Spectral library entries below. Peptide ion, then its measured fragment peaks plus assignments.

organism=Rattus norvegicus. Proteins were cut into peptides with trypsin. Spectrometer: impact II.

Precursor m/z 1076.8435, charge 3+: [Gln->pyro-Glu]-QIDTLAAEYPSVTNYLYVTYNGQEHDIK
189.084[7];
197.128[14] a(2);
216.100[4];
225.120[11] b(2);
253.110[4];
256.163[6] int(LAA);
284.158[14] int(PSV);
294.174[5];
329.140[7];
340.147[19] b(3);
348.153[11] int(YPS);
356.191[4];
375.115[5];
375.223[9] y(3);
379.157[15] int(TNY);
385.202[9] y(6)++;
397.168[5];
405.171[6];
413.198[15] a(4);
423.188[72] b(4)-H2O;
425.197[4];
435.188[6] int(AAEY);
441.196[100] b(4);
447.220[6] int(YPSV);
499.244[6];
508.278[7];
512.280[17] y(4);
520.269[5];
526.286[9] a(5);
530.255[5];
532.234[5];
536.268[49] b(5)-H2O;
554.279[52] b(5);
564.329[4];
607.299[5] b(6)-H2O;
613.389[6];
617.292[7];
625.316[63] b(6);
627.298[4];
634.318[7];
642.333[5];
645.294[12];
655.311[5];
663.313[8];
696.360[14] b(7);
737.363[4];
775.393[13];
825.360[4];
826.390[12] y(7);
911.425[6];
938.448[5];
940.463[5] y(8);
942.425[6];
945.366[5];
948.403[4];
1103.508[9] y(9);
1104.491[9];
1187.495[5];
1204.552[16] y(10);
1207.494[5];
1303.614[15] y(11);
1304.669[4];
1466.691[26] y(12);
1579.754[10] y(13)
Certainty: 99%

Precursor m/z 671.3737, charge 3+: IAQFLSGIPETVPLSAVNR
183.150[1] int(IP-CO);
199.109[1];
211.144[2] int(IP);
227.103[3] int(PE);
300.154[1];
310.139[12] int(PET-H2O);
313.186[5] b(3);
328.151[6] int(PET);
347.169[2] int(AQF);
359.204[2];
370.219[1] y(3)-H2O;
388.223[2];
399.222[2];
409.207[3];
427.216[3] int(PETV);
432.257[1] a(4);
459.264[2] y(4);
460.255[4] b(4);
529.272[1] y(5)-NH3;
546.297[13] y(5);
573.334[3] b(5);
579.311[1];
586.292[2];
631.377[1];
646.355[2];
659.376[7] y(6);
666.344[2];
689.394[1] a(7);
699.378[5] b(7)-H2O;
717.391[11] b(7);
738.429[2] y(7)-H2O;
739.407[1] y(7)-NH3;
756.433[100] y(7);
802.482[4] a(8);
812.463[1] b(8)-H2O;
813.448[2] b(8)-NH3;
830.473[21] b(8);
832.345[1];
855.500[3] y(8);
955.478[1];
956.548[4] y(9);
1056.563[1] b(10);
1085.587[1] y(10);
1139.600[3];
1139.607[2] b(11)-H2O;
1157.617[1] b(11);
1182.644[18] y(11);
1238.677[2] b(12)-H2O
Certainty: 99%

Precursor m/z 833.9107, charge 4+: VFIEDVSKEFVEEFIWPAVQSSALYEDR
160.096[12];
175.119[10] y(1);
186.124[22];
187.083[18];
199.094[16];
219.149[22] a(2);
227.174[22];
228.134[23];
229.118[10];
233.132[21];
247.145[20] b(2);
268.172[13];
273.116[19] y(2)-NH3;
290.148[10] y(2);
300.169[13];
327.169[10];
328.205[11];
341.180[19];
344.140[14];
355.176[29] int(WPA);
356.201[11];
359.214[16];
389.167[12];
419.183[11] y(3);
424.161[16];
426.215[20];
465.745[12];
477.217[12];
543.301[10];
547.227[25];
559.272[20];
565.217[11] y(4)-NH3;
573.291[12];
582.256[21] y(4);
604.286[23] b(5);
604.311[10];
612.292[25];
615.407[13];
659.344[19];
673.312[18];
685.338[12];
695.333[28] y(5);
727.344[13];
729.370[11];
731.387[11];
766.369[46] y(6);
784.356[52];
809.400[17] y(14)-NH3++;
827.387[16];
849.407[19];
853.391[57] y(7);
909.454[22];
926.473[22];
940.435[100] y(8);
940.489[14];
953.512[16];
970.436[13];
1047.523[15] b(9);
1068.487[56] y(9);
1085.464[30];
1167.555[15] y(10);
1238.605[15] y(11);
1298.565[12];
1336.679[13]
Certainty: 99%